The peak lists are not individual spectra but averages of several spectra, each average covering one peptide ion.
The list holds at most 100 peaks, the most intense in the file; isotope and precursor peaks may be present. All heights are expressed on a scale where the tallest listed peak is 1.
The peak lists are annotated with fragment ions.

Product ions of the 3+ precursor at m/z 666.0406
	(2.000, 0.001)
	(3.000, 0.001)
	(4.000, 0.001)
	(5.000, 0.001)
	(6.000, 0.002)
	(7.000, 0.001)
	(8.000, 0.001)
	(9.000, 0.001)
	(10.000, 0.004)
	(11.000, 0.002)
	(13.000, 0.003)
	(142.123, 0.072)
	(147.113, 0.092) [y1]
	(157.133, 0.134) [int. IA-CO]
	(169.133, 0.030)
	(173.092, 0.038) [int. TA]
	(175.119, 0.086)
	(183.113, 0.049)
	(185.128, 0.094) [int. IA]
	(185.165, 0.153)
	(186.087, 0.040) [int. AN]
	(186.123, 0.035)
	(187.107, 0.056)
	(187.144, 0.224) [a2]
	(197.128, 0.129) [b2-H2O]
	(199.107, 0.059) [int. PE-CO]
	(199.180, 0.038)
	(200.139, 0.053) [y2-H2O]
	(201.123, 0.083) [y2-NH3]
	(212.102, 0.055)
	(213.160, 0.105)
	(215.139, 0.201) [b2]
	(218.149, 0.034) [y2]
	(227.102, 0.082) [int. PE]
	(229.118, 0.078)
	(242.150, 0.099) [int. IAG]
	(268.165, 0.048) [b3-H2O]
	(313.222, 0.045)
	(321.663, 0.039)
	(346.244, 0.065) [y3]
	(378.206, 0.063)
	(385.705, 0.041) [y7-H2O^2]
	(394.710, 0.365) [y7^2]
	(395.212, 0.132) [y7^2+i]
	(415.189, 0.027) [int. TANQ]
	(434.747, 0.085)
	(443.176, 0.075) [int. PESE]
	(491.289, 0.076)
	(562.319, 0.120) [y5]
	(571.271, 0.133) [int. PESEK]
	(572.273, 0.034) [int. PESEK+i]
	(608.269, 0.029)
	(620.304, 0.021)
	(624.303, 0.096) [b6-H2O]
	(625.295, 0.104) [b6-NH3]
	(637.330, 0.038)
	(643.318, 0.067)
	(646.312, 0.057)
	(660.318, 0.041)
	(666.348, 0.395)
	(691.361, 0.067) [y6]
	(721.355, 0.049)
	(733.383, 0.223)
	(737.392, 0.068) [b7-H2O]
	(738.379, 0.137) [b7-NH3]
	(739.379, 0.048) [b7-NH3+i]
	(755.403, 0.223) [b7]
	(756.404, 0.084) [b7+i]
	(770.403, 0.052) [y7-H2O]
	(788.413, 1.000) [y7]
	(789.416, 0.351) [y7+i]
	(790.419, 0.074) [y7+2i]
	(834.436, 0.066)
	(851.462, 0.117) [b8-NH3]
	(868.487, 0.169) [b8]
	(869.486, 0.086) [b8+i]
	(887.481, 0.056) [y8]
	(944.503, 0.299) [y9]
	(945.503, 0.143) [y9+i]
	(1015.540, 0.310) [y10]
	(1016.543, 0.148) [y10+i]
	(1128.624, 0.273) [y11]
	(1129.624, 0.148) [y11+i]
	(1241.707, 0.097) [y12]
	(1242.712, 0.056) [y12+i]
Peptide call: ITANQNLIIAGVPESEKAK
Assignment confidence: firm
Intensity explained: 76% | Backbone bonds with an ion: 12 of 18 | Organism: Escherichia coli

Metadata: This sample is of Escherichia coli origin. MS2 fragmentation method: HCD.